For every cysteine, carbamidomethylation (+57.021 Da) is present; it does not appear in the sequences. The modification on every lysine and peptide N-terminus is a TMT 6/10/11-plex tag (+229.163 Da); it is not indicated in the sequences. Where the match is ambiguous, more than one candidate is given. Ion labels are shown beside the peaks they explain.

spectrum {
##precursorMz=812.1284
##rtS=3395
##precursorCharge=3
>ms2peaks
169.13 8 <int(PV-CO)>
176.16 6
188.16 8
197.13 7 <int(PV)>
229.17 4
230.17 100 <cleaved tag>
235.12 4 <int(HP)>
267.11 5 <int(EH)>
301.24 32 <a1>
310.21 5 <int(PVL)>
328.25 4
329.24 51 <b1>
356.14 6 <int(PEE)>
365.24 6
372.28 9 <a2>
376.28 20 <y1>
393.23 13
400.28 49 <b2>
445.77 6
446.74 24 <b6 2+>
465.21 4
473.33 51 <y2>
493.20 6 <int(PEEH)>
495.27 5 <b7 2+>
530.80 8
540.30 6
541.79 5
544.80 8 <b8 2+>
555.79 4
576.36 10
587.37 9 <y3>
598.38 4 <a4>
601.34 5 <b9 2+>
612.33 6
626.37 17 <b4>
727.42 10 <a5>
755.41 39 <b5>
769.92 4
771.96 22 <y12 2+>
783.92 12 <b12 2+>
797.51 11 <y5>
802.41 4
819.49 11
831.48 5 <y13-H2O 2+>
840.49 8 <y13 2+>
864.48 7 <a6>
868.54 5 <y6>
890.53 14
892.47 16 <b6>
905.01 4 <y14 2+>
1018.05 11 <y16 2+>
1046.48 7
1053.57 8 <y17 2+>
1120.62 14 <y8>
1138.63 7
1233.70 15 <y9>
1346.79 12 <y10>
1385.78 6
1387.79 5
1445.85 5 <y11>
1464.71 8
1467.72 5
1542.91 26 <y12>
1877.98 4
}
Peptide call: VAPEEHPVLLTEAPLNPK plus a sodium ion in place of a proton (+21.982 Da), site not determined
Match confidence: 0.90
Neutral mass: 2433.363 Da

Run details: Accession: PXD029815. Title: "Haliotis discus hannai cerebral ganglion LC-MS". The sample was sourced from Haliotis discus hannai. Sample details: run type: fraction series; material: cerebral ganglion; time of day: 00:00 (group D) and 12:00 (group L) mixed in TMT set. Digest: trypsin. Recorded with HCD fragmentation (instrument: LTQ FT).